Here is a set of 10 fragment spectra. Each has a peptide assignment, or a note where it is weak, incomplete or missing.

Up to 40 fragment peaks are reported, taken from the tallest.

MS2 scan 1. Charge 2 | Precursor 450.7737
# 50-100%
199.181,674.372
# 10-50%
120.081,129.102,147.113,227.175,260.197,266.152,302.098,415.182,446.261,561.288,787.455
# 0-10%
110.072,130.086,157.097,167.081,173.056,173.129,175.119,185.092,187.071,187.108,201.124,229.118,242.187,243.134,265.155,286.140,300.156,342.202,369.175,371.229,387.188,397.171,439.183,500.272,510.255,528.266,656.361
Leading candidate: LLLDGELK - 95%
PTMs: none | Chemical formula: C41H73N9O13 | Cleavages seen: 6 of 7 | Order not shown by the fragments: G5-E6
Ion assignments: 147.113: y1 | 260.197: y2 | 446.261: y4 | 561.288: y5 | 674.372: y6 | 787.455: y7 | 227.175: b2 | 129.102: y1-H2O | 130.086: y1-NH3 | 242.187: y2-H2O | 371.229: y3-H2O | 656.361: y6-H2O | 199.181: a2 | 173.056: int(DG) | 187.071: int(GE) | 201.124: int(LD-CO) | 229.118: int(LD) | 243.134: int(EL) | 286.140: int(LDG) | 300.156: int(GEL) | 302.098: int(DGE) | 342.202: int(LLD) | 415.182: int(LDGE)

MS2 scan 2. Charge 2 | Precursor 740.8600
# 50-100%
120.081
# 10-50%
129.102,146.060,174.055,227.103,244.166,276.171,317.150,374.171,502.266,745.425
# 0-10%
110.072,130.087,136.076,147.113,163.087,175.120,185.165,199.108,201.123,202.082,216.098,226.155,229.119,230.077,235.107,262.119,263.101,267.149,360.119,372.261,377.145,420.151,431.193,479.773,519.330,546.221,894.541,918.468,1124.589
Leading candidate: no reliable match

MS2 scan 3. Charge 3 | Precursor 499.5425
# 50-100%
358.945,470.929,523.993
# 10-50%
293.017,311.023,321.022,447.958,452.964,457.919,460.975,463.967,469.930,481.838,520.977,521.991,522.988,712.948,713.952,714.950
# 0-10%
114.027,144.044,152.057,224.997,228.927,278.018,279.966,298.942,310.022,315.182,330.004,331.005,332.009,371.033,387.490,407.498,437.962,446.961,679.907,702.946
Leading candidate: MGGGDC(cam)LPSSDSSAR - 60%
Ion assignments: 315.182: y3-H2O

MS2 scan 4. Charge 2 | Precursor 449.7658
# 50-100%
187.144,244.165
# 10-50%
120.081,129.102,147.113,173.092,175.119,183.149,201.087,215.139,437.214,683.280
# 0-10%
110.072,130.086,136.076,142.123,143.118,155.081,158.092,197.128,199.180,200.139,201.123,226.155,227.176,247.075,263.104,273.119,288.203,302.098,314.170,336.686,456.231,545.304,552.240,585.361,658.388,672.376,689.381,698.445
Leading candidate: AELLLDPK - 65%
Ion assignments: 147.113: y1 | 244.165: y2 | 585.361: y5 | 698.445: y6 | 201.087: b2 | 314.170: b3 | 129.102: y1-H2O | 130.086: y1-NH3 | 226.155: y2-H2O | 173.092: a2

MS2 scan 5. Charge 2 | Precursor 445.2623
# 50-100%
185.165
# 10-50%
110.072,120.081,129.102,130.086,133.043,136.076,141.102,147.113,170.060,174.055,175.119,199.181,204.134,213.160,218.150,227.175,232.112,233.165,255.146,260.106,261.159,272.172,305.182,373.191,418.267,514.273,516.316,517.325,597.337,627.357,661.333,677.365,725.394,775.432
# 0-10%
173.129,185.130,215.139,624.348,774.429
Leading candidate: LVC(cam)VITGK - 95%
PTMs: carbamidomethylation on C3 | Chemical formula: C39H72N10O11S | Cleavages seen: 6 of 7 | Order not shown by the fragments: L1-V2
Ion assignments: 147.113: y1 | 204.134: y2 | 305.182: y3 | 418.267: y4 | 677.365: y6 | 213.160: b2 | 373.191: b3 | 129.102: y1-H2O | 130.086: y1-NH3 | 725.394: b7-H2O | 185.165: a2 | 133.043: immonium C(cam)

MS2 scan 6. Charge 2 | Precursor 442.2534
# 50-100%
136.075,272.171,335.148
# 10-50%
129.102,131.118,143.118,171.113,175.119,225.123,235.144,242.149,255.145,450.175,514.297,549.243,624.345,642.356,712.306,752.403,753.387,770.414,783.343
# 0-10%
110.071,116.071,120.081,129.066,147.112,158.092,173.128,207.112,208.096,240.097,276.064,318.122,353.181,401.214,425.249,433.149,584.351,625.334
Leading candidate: IQQLEPR - 99%
PTMs: none | Chemical formula: C38H66N12O12 | Cleavages seen: 6 of 6 | Order not shown by the fragments: none
Ion assignments: 175.119: y1 | 272.171: y2 | 401.214: y3 | 514.297: y4 | 642.356: y5 | 770.414: y6 | 242.149: b2 | 158.092: y1-NH3 | 255.145: y2-NH3 | 624.345: y5-H2O | 625.334: y5-NH3 | 752.403: y6-H2O | 753.387: y6-NH3 | 225.123: b2-NH3 | 353.181: b3-NH3

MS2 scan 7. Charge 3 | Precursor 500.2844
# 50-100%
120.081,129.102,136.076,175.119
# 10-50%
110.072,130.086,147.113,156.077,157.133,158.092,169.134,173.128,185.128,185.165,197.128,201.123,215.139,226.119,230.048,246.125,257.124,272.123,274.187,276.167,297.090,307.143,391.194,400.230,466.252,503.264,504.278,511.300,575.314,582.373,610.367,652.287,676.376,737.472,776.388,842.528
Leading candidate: RPIGSVLSNALSER - 95%
PTMs: none | Chemical formula: C63H111N21O21 | Cleavages seen: 7 of 13 | Order not shown by the fragments: R1-S5, S8-N9, S12-E13
Ion assignments: 175.119: y1 | 391.194: y3 | 504.278: y4 | 575.314: y5 | 776.388: y7 | 511.300: b5 | 610.367: b6 | 158.092: y1-NH3 | 582.373: a6

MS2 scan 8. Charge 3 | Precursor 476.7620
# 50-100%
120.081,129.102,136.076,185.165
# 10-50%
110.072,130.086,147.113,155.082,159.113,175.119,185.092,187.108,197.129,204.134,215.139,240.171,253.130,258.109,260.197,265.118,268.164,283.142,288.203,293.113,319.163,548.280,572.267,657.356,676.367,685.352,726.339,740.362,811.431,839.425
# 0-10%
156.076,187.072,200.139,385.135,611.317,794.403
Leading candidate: unknown

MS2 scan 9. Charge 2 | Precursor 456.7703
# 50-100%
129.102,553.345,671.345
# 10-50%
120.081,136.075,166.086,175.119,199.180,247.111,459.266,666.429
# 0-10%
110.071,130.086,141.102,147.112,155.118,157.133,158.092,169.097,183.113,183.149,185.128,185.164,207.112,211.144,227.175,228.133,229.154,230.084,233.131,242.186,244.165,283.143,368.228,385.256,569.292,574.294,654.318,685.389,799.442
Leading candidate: VM(ox)LPAPLR - 80%
Ion assignments: 175.119: y1 | 385.256: y3 | 553.345: y5 | 666.429: y6 | 247.111: b2 | 158.092: y1-NH3 | 368.228: y3-NH3 | 183.113: b2-CH4SO

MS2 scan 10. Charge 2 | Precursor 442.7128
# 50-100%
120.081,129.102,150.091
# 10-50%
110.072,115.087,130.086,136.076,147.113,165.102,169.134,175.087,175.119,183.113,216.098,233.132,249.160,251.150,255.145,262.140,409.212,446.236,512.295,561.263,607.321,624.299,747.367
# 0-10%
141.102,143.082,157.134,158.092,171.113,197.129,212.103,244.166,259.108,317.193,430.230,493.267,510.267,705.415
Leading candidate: M(ox)ITNFDK - 75%
Ion assignments: 147.113: y1 | 262.140: y2 | 409.212: y3 | 624.299: y5 | 129.102: y1-H2O | 130.086: y1-NH3 | 197.129: b2-CH4SO | 233.132: a2 | 120.081: immonium F

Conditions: The study's record names Spodoptera frugiperda and Trichoplusia ni. Proteolytic enzyme: trypsin. Fragments with a clear isotope pattern were recalculated as singly charged ions.